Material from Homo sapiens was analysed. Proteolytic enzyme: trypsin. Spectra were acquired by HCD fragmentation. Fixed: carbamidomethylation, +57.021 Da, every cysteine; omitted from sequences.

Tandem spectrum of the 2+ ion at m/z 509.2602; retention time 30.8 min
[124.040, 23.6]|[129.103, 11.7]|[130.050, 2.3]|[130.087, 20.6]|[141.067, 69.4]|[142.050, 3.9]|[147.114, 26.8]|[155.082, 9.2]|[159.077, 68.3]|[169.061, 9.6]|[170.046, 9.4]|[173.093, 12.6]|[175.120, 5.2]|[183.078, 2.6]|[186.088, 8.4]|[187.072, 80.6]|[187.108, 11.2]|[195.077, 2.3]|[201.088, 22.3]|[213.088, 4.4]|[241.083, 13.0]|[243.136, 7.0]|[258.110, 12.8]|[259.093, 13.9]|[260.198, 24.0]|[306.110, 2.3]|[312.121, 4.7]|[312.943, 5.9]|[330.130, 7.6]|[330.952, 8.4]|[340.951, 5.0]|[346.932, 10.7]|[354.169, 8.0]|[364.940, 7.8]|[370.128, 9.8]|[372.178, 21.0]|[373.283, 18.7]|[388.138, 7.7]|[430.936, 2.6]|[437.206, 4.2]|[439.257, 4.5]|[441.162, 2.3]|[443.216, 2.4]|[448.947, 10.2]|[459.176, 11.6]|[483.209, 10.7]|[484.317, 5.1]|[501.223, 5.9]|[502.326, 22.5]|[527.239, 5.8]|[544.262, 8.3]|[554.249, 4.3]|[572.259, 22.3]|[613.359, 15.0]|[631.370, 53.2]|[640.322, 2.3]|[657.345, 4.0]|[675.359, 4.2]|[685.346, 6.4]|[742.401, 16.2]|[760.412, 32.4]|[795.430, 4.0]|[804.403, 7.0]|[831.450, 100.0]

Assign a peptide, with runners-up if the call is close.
{"GQ[Deamidated]AEEELIK": "99%"}

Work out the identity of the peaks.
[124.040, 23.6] ?|[129.103, 11.7] y1-H2O|[130.050, 2.3] ?|[130.087, 20.6] y1-NH3|[141.067, 69.4] ?|[142.050, 3.9] ?|[147.114, 26.8] y1|[155.082, 9.2] ?|[159.077, 68.3] a2|[169.061, 9.6] b2-H2O|[170.046, 9.4] b2-NH3|[173.093, 12.6] int Q[Deamidated]A-CO|[175.120, 5.2] ?|[183.078, 2.6] ?|[186.088, 8.4] ?|[187.072, 80.6] b2|[187.108, 11.2] ?|[195.077, 2.3] ?|[201.088, 22.3] int Q[Deamidated]A|[213.088, 4.4] ?|[241.083, 13.0] b3-NH3|[243.136, 7.0] int EL|[258.110, 12.8] b3|[259.093, 13.9] int EE|[260.198, 24.0] y2|[306.110, 2.3] ?|[312.121, 4.7] int Q[Deamidated]AE-H2O|[312.943, 5.9] ?|[330.130, 7.6] int Q[Deamidated]AE|[330.952, 8.4] ?|[340.951, 5.0] ?|[346.932, 10.7] ?|[354.169, 8.0] int EEL-H2O|[364.940, 7.8] ?|[370.128, 9.8] b4-NH3|[372.178, 21.0] int EEL|[373.283, 18.7] y3|[388.138, 7.7] int EEE|[430.936, 2.6] ?|[437.206, 4.2] ?|[439.257, 4.5] ?|[441.162, 2.3] ?|[443.216, 2.4] ?|[448.947, 10.2] ?|[459.176, 11.6] int Q[Deamidated]AEE|[483.209, 10.7] ?|[484.317, 5.1] y4-H2O|[501.223, 5.9] int EEEL|[502.326, 22.5] y4|[527.239, 5.8] ?|[544.262, 8.3] ?|[554.249, 4.3] ?|[572.259, 22.3] ?|[613.359, 15.0] y5-H2O|[631.370, 53.2] y5|[640.322, 2.3] ?|[657.345, 4.0] ?|[675.359, 4.2] ?|[685.346, 6.4] ?|[742.401, 16.2] y6-H2O|[760.412, 32.4] y6|[795.430, 4.0] ?|[804.403, 7.0] ?|[831.450, 100.0] y7